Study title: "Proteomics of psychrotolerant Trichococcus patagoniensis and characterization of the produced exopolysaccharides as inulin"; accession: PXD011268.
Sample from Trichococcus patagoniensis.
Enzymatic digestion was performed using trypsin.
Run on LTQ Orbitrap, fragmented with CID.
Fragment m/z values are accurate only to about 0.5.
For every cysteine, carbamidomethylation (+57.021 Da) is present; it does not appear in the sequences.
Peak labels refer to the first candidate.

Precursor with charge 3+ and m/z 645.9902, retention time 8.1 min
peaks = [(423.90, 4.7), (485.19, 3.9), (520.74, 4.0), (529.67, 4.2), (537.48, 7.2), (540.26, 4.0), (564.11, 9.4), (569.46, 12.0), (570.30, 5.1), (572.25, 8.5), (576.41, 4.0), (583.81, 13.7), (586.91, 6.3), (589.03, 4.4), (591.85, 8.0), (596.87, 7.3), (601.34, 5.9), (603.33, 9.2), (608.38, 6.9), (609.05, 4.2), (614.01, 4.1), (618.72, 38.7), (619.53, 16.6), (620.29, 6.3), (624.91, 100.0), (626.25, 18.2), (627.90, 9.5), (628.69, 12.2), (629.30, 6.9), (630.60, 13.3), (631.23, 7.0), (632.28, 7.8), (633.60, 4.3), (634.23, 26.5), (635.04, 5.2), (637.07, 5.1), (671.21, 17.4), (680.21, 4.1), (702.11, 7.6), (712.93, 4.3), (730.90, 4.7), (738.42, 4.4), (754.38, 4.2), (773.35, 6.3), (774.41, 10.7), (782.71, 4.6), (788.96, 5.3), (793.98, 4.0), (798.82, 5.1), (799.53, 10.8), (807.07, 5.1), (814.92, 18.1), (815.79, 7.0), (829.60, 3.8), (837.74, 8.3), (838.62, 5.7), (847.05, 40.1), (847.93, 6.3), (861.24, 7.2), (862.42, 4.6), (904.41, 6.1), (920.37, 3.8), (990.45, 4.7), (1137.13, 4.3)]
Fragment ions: 774.41 y7; 990.45 y9 +ES; 569.46 y10^2 +M[Oxidation]; 485.19 b4; 572.25 b5 +S; 671.21 b6 +V; 799.53 b7 +K; 847.05 b15^2
Match: NDRVSVKM[Oxidation]ESDEASKPK
Confidence: 99%
Chemical formula: C78H134N24O31S | Calculated mass: 1934.9368 Da | Error: +6.2 ppm | Explained intensity: 17% | Bonds covered: 7 of 16 | From protein: ATP-dependent RNA helicase DbpA (dbpA, A0A2T5IB93) | Residues: 201-217 | Stretches of unproven order: N1-V4, E9-S10, D11-K15, P16-K17